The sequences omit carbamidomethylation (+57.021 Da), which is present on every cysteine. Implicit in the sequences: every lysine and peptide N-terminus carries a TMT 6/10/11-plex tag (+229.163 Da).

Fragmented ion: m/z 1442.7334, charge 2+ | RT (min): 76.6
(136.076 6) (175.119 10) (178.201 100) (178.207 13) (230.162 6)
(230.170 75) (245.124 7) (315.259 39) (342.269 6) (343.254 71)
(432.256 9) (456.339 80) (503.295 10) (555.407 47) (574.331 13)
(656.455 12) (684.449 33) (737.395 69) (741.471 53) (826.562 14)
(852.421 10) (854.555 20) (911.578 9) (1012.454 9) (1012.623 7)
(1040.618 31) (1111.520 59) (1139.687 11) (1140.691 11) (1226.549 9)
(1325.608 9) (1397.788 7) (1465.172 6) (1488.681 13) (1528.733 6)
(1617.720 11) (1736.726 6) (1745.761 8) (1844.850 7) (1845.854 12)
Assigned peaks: Imm-Y = 136.076, y1 = 175.119, tag ion = 230.170, y2-NH3 = 245.124, a1 = 315.259, b1 = 343.254, y4 = 432.256, b2 = 456.339, y5 = 503.295, b3 = 555.407, y6 = 574.331, a4 = 656.455, b4 = 684.449, y7 = 737.395, b5 = 741.471, a6 = 826.562, y8 = 852.421, b6 = 854.555, b7 = 911.578, y9 = 1012.454, a8 = 1012.623, b8 = 1040.618, y10 = 1111.520, b9 = 1139.687, b9 iso1 = 1140.691, y11 = 1226.549, y12 = 1325.608, y13 = 1488.681, y14 = 1617.720, y16 = 1844.850, y16 iso1 = 1845.854
Call: ILVEGIGEVQEYVDVCDYAAGLSR (0.99)
Formula: C124[13C]4H203N30[15N]O42S | Mass error: -0.2 ppm | Bond coverage: 21 of 23 | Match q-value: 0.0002 | Protein's organism: Mus musculus | Residues whose order the peaks leave open: G21-S23

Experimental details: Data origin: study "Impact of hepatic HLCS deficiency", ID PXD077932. The sample was taken from Mus musculus. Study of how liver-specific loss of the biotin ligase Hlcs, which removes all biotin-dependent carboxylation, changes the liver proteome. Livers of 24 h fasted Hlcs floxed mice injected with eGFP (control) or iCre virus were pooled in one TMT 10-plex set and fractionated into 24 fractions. Sample details: run type: fraction series; material: liver; genotype: Hlcs floxed; time: 24 h fasted; tmt mix: eGFP-injected control and iCre-injected Hlcs liver knockout; fraction: 2. Proteolysis: trypsin. The fragmentation method was HCD, and the measurements were made on Orbitrap Fusion Lumos.